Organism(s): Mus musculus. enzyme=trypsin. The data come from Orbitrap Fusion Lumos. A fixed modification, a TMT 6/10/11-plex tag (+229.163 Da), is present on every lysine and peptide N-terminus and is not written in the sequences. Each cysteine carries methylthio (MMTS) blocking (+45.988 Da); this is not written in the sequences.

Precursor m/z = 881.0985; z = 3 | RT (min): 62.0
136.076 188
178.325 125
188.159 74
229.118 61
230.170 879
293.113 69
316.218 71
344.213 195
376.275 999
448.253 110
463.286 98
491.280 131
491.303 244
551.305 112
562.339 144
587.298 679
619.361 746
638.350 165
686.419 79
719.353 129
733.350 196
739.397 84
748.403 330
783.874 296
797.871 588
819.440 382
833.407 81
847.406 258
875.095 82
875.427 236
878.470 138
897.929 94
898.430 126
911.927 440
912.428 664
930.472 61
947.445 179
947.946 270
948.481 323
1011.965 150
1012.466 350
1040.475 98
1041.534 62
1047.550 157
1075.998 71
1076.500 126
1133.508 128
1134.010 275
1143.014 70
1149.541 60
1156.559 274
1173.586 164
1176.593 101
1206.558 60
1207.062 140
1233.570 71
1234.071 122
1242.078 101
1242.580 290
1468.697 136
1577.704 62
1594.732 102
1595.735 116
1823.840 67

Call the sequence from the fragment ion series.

The precursor sits at m/z 881.0985 with charge 3+, so the neutral mass is 2640.274 Da.

y series, C-terminal residue first, counted from water plus a proton (19.018):
y1 376.275: +357.257 = K(+229.16)
y2 491.303: +115.028 = a mass that would fit D
y3 562.339: +71.036 = A
y4 619.361: +57.022 = G
y5 748.403: +129.042 = E
y6 819.440: +71.037 = A
y7 948.481: +129.041 = E
y8 1047.550: +99.069 = V
y9 1176.593: +129.043 = E
y11 1468.697: +292.104 = maybe E + Y; order not shown
MH+ exceeds the last y ion by 1172.58, corresponding to an unread stretch

b series read N-terminus first; origin at a proton (1.007):
b1 344.213: +343.206 = N with the terminal +229.16
b2 491.280: +147.067 = F
b3 638.350: +147.070 = F
b4 739.397: +101.047 = T
b? 1173.586: +434.189 = an unread stretch
b? 1594.732: +421.146 = an unread stretch

Partial sequence: NFFT(434.189 Da)(292.104 Da)EVEAEGA(115.028 Da)K.

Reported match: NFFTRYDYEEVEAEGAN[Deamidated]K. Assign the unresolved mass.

- RYD: calculated 434.191, observed 434.189
- YE: calculated 292.106, observed 292.104
- N[Deamidated]: calculated 115.027, observed 115.028
Calculated mass 2640.275 Da; observed 2640.274 Da.

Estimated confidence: high, 99%
Fragment matches: {"376.275": "y1", "230.170": "intact tag", "619.361": "y4", "587.298": "b7++", "912.428": "b12++ isotope", "797.871": "b10++", "911.927": "b12++", "819.440": "y6", "1012.466": "b14++ isotope", "748.403": "y5", "948.481": "y7", "1134.010": "b17++ isotope", "1156.559": "b7-NH3", "947.946": "b13++ isotope", "847.406": "b11++", "491.303": "y2", "875.427": "prec-NH3+++", "733.350": "b9++", "344.213": "b1", "136.076": "Imm-Y", "947.445": "b13++", "638.350": "b3", "1173.586": "b7", "1047.550": "y8", "1011.965": "b14++", "562.339": "y3", "878.470": "b5-NH3", "1468.697": "y11", "491.280": "b2", "1133.508": "b17++", "1076.500": "b16++ isotope", "1595.735": "b10 isotope", "448.253": "b5++", "1594.732": "b10", "1176.593": "y9", "463.286": "a2", "1040.475": "b15++", "739.397": "b4", "875.095": "prec-H2O+++", "316.218": "a1", "1075.998": "b16++", "293.113": "YE internal", "1041.534": "b6-NH3", "1577.704": "b10-NH3", "930.472": "y7-H2O", "229.118": "EV internal", "1149.541": "y17++"}